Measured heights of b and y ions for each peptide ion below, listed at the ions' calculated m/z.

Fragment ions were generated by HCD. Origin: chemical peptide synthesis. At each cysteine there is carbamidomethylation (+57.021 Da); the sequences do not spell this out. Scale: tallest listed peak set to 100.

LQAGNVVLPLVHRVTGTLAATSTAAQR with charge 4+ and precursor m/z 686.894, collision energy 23
```text
peak 175.119 I=5 "y1"
peak 242.150 I=86 "b2"
peak 273.653 I=3 "y5^2"
peak 303.178 I=6 "y2"
peak 313.187 I=16 "b3"
peak 317.169 I=5 "y6^2"
peak 367.693 I=16 "y7^2"
peak 370.208 I=3 "b4"
peak 374.215 I=28 "y3"
peak 403.212 I=5 "y8^2"
peak 438.730 I=3 "y9^2"
peak 445.252 I=33 "y4"
peak 484.251 I=4 "b5"
peak 495.272 I=2 "y10^2"
peak 533.323 I=2 "b15^3"
peak 546.299 I=42 "y5"
peak 583.320 I=12 "b6"
peak 586.012 I=5 "b17^3"
peak 623.707 I=18 "b18^3"
peak 633.331 I=54 "y6"
peak 647.386 I=52 "b19^3"
peak 650.701 I=17 "y19^3"
peak 671.065 I=49 "b20^3"
peak 674.365 I=5 "y14^2"
peak 682.388 I=100 "b7"
peak 688.396 I=8 "y20^3"
peak 699.422 I=12 "b13^2"
peak 704.748 I=39 "b21^3"
peak 721.418 I=6 "y21^3"
peak 733.758 I=5 "b22^3"
peak 734.379 I=42 "y7"
peak 754.441 I=3 "y22^3"
peak 792.455 I=4 "y23^3"
peak 795.472 I=4 "b8"
peak 805.416 I=24 "y8"
peak 811.463 I=17 "y24^3"
peak 814.799 I=2 "b25^3"
peak 820.945 I=5 "y16^2"
peak 835.142 I=83 "y25^3"
peak 857.485 I=4 "b26^3"
peak 870.479 I=5 "y17^2"
peak 876.453 I=12 "y9"
peak 878.515 I=12 "b17^2"
peak 927.021 I=4 "y18^2"
peak 935.057 I=9 "b18^2"
peak 970.576 I=14 "b19^2"
peak 975.548 I=29 "y19^2"
peak 1006.094 I=13 "b20^2"
peak 1032.090 I=5 "y20^2"
peak 1056.618 I=4 "b21^2"
peak 1081.624 I=3 "y21^2"
```

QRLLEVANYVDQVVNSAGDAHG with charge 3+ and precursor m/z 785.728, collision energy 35
```text
peak 213.098 I=86 "y2"
peak 284.135 I=44 "y3"
peak 320.692 I=7 "b5^2"
peak 399.162 I=13 "y4"
peak 405.745 I=12 "b7^2"
peak 456.184 I=40 "y5"
peak 462.767 I=22 "b8^2"
peak 511.335 I=12 "b4"
peak 527.221 I=33 "y6"
peak 544.298 I=29 "b9^2"
peak 614.253 I=31 "y7"
peak 640.378 I=54 "b5"
peak 651.346 I=6 "b11^2"
peak 728.296 I=43 "y8"
peak 739.446 I=52 "b6"
peak 810.483 I=46 "b7"
peak 827.364 I=58 "y9"
peak 924.526 I=100 "b8"
peak 926.433 I=19 "y10"
peak 1087.589 I=36 "b9"
peak 1169.518 I=14 "y12"
peak 1186.658 I=12 "b10"
peak 1301.685 I=35 "b11"
peak 1429.743 I=7 "b12"
```

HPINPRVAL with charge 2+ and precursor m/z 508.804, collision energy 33
```text
peak 132.102 I=62 "y1"
peak 203.139 I=5 "y2"
peak 235.119 I=29 "b2"
peak 348.203 I=2 "b3"
peak 440.274 I=24 "y8^2"
peak 443.256 I=20 "b8^2"
peak 555.361 I=21 "y5"
peak 669.404 I=53 "y6"
peak 782.488 I=42 "y7"
peak 879.541 I=100 "y8"
```